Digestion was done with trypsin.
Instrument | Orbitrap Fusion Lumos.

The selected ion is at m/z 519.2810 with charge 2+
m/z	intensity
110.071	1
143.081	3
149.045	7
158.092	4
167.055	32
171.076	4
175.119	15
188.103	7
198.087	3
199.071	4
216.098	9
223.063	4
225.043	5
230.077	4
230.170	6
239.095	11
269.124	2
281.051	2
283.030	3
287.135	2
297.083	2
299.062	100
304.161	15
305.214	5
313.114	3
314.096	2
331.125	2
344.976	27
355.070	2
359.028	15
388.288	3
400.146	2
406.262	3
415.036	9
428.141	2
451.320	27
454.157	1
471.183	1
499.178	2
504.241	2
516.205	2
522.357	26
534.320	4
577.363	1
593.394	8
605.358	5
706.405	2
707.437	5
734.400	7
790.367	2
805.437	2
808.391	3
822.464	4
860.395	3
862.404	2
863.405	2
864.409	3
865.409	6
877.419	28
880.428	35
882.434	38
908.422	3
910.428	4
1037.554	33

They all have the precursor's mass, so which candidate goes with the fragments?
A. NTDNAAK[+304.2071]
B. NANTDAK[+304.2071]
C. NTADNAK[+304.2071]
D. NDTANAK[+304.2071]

Choice A (NTDNAAK[+304.2071]).

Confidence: 99%
Assigned peaks: 188.103 (a2) | 198.087 (b2-H2O) | 199.071 (b2-NH3) | 216.098 (b2) | 305.214 (tag ion) | 313.114 (b3-H2O) | 314.096 (b3-NH3) | 331.125 (b3) | 428.141 (b4-NH3) | 451.320 (y1) | 499.178 (b5-NH3) | 516.205 (b5) | 522.357 (y2) | 593.394 (y3) | 707.437 (y4) | 805.437 (y5-NH3) | 822.464 (y5) | 1037.554 (p)